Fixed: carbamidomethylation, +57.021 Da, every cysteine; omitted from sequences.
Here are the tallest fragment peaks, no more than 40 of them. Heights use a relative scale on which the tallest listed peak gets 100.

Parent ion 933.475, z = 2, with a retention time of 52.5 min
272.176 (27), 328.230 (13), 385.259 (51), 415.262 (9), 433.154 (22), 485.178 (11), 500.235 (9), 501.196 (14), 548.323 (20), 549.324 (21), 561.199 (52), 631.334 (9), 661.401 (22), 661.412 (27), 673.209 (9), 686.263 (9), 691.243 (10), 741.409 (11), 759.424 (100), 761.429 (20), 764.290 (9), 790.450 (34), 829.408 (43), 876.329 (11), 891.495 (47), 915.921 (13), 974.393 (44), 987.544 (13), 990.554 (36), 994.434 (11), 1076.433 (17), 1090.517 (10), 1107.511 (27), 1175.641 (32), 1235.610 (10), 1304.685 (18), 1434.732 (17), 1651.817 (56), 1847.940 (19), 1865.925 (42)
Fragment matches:
y7: 759.42
y15: 1651.82
b10: 1107.51
y9: 987.54
y7-H2O: 741.41
b9: 994.43
y11: 1235.61
internal PDSVT: 500.24
b6: 631.33
b4: 415.26
Possible peptides:
#1 TILSSETM[Oxidation]DIPDSVTIK: 0.90
Modifications: oxidation on M8
Chemical formula: C79H136N18O31S
Monoisotopic mass: 1864.9340 Da
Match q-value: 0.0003

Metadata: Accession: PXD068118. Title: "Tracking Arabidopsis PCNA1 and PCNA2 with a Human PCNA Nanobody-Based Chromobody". In terms of species, the sample is from Arabidopsis thaliana. Sample conditions: material: flower buds; genotype: pPCNA1-PCNA1-TagRFP expressing; treatment: pull-down with RFP-Trap; extract: formaldehyde cross-linked RFP-Trap immunoprecipitate. The peptides result from digestion with trypsin. The peptides were measured on timsTOF Pro 2.